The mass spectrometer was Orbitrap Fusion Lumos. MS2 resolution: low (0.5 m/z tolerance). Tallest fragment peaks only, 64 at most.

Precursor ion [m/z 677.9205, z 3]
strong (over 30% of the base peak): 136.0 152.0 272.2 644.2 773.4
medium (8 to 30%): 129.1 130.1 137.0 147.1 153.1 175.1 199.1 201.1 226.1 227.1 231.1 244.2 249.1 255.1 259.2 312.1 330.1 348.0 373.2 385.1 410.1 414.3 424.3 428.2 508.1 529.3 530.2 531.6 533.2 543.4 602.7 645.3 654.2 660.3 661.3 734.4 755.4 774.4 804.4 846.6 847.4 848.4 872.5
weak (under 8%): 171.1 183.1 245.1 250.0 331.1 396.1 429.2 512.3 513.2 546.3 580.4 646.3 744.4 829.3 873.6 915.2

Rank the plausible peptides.
EFGDGS[+79.9663]DENEVEDQEPR 99%

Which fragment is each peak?
y1 175.1 | y2 272.2 | y3 2+ 201.1 | y4 529.3 | y5 644.2 | y6 773.4 | y7 872.5 | y2-NH3 255.1 | y4-NH3 512.3 | y15-H3PO4 2+ 829.3 | b2-H2O 259.2 | b8-H3PO4 2+ 410.1 | a2 249.1 | y4 isotope 530.2 | y6 isotope 774.4 | y7 isotope 873.6